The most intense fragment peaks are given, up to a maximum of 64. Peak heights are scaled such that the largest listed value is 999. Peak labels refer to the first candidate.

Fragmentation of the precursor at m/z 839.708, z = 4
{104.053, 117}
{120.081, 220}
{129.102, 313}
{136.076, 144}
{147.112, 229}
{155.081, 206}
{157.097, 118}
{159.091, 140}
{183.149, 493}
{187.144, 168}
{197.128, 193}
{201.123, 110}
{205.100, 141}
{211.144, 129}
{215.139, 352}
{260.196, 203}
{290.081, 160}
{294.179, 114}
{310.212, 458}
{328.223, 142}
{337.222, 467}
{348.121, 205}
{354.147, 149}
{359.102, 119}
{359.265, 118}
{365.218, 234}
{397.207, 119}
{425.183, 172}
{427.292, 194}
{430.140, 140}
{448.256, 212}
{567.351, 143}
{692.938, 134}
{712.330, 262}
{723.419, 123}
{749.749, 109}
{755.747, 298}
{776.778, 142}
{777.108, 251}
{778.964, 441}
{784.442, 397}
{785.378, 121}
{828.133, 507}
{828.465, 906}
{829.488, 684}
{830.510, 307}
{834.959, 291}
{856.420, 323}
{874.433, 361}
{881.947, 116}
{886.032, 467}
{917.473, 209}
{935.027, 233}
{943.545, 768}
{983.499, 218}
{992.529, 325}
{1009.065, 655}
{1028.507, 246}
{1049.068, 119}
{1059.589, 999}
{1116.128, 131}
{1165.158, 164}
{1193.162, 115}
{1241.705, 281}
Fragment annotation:
mz,ion
147.112,y1
260.196,y2
359.265,y3
692.938,y12^2
778.964,y14^2
829.488,y15^2
886.032,y16^2
943.545,y17^2
1009.065,y18^2
1059.589,y19^2
1116.128,y20^2
776.778,y21^3
1193.162,y22^2
828.133,y23^3
215.139,b2
328.223,b3
427.292,b4
874.433,b8
1028.507,b10
129.102,y1-H2O
935.027,y17-NH3^2
197.128,b2-H2O
310.212,b3-H2O
785.378,b7-H2O
856.420,b8-H2O
187.144,a2
155.081,int(PG)
183.149,int(PI-CO)
211.144,int(PI)
290.081,int(C(cam)E)
348.121,int(TMD)
365.218,int(PGPI)
104.053,Imm-M
777.108,y21^3+i
828.465,y23^3+i
Matches:
- LTLVC(cam)ESAPGPITMDLTGDLEALKKETIVLK (prob. 99%)
Mods: carbamidomethylation on C5; Chemical formula: C148H255N35O48S2; Calculated monoisotopic mass: 3354.8030 Da; Explained intensity: 67%; Bond coverage: 17 of 30; Protein's organism: Homo sapiens; Measured neutral mass: 3354.803 Da; Stretches of unproven order: L1-T2, C5-A8, G18-D19, L20-I28

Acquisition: Organism(s): Homo sapiens. Sample details: material: cell line; strain: OVCA433. Protease: trypsin. Ion dissociation was performed by HCD.